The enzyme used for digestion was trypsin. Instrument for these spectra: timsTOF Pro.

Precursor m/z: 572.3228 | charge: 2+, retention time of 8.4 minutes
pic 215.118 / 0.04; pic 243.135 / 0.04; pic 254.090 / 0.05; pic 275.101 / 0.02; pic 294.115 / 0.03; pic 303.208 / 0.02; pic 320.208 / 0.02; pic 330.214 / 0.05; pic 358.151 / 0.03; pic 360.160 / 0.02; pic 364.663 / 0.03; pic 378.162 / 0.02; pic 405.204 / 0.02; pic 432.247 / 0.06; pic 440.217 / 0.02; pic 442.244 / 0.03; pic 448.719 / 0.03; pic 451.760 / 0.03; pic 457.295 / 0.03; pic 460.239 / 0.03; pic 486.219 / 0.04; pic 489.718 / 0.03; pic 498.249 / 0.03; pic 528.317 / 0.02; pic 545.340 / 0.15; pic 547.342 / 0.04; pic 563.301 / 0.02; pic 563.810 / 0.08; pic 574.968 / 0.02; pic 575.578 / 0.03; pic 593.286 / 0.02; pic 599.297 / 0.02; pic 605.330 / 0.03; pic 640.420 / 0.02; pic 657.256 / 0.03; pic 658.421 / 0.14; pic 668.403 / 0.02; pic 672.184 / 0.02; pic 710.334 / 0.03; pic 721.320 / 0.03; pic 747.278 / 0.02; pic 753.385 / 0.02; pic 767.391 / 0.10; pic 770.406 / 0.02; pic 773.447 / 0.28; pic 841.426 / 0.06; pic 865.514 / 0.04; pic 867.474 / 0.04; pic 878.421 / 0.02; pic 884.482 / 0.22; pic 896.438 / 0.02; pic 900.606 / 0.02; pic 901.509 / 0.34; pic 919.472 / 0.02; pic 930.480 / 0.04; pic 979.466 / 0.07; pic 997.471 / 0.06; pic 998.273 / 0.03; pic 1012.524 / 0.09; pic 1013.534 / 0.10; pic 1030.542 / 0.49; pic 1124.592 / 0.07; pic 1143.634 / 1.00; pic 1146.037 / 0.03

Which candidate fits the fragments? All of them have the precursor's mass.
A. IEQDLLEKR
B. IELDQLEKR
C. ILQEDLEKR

IEQDLLEKR, candidate A.

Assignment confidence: very high
Interpreted peaks: b2 = 243.135 | y2 = 303.208 | y3 = 432.247 | y7-H2O 2+ = 442.244 | b4 = 486.219 | y4-NH3 = 528.317 | y4 = 545.340 | prec-NH3 2+ = 563.810 | b5 = 599.297 | y5-H2O = 640.420 | y5 = 658.421 | y6 = 773.447 | b7 = 841.426 | y7-NH3 = 884.482 | y7 = 901.509 | y8-H2O = 1012.524 | y8-NH3 = 1013.534 | y8 = 1030.542 | prec = 1143.634